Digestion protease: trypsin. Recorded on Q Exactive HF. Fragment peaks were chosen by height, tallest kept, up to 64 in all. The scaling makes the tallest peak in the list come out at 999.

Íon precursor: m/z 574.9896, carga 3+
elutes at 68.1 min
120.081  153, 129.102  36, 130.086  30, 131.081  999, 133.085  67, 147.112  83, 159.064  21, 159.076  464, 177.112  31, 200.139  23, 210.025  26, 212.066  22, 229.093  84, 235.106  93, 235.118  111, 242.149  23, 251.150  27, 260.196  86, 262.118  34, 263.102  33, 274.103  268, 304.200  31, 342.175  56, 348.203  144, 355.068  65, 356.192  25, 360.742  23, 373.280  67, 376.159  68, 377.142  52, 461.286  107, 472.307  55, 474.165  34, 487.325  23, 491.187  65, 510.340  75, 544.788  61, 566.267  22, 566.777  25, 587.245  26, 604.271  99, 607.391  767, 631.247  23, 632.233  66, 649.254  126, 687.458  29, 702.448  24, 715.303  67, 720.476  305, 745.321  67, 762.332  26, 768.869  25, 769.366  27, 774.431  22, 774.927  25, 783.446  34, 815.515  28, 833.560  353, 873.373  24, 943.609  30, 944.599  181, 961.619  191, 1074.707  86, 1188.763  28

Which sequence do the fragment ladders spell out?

The precursor, m/z 574.9896 with charge state 3+, has neutral mass 1721.947 Da.

y ladder as read from the C-terminus, with water plus a proton (19.018) as the base:
y1 147.112: +128.094 = K
y2 260.196: +113.084 = L/I
y3 373.280: +113.084 = L/I
y4 510.340: +137.060 = H
y5 607.391: +97.051 = P
y6 720.476: +113.085 = L/I
y7 833.560: +113.084 = L/I
y8 961.619: +128.059 = Q
y9 1074.707: +113.088 = L/I
Last y ion to whole peptide (MH+): 648.25 = a gap, left open

b-ion series, N-terminus onward, starting at 1.007 (a proton):
b2 159.076: +158.069 = possibly A + S, or G + T (order not shown)
b3 274.103: +115.027 = D
b ion 649.254: +375.151 = a gap, left open

These steps get as far as (158.069 Da)D(375.151 Da)LQLLPHLLK, leaving the gaps open. Leu and Ile weigh the same, so both are written L.

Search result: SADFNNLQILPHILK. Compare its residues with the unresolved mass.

- SA: calculated 158.069, observed 158.069
- FNN: calculated 375.154, observed 375.151
The peptide's calculated mass is 1721.946 Da.

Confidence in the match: 99%
What each peak is: 120.081 immonium F, 129.102 y1-H2O, 130.086 y1-NH3, 131.081 a2, 147.112 y1, 159.076 b2, 229.093 int NN, 235.106 int DF-CO, 235.118 int PH, 242.149 int LQ, 251.150 int HI, 260.196 y2, 262.118 int FN, 263.102 int DF, 274.103 b3, 304.200 y5 2+, 342.175 int NNL, 348.203 int LPH, 356.192 int NLQ, 360.742 y6 2+, 373.280 y3, 376.159 int FNN, 377.142 int DFN, 461.286 int ILPH, 491.187 int DFNN, 510.340 y4, 607.391 y5, 631.247 b6-H2O, 632.233 b6-NH3, 649.254 b6, 720.476 y6, 745.321 b7-NH3, 774.431 y13-NH3 2+, 774.927 y13-NH3 2+ isotope, 833.560 y7, 873.373 b8-NH3, 944.599 y8-NH3, 961.619 y8, 1074.707 y9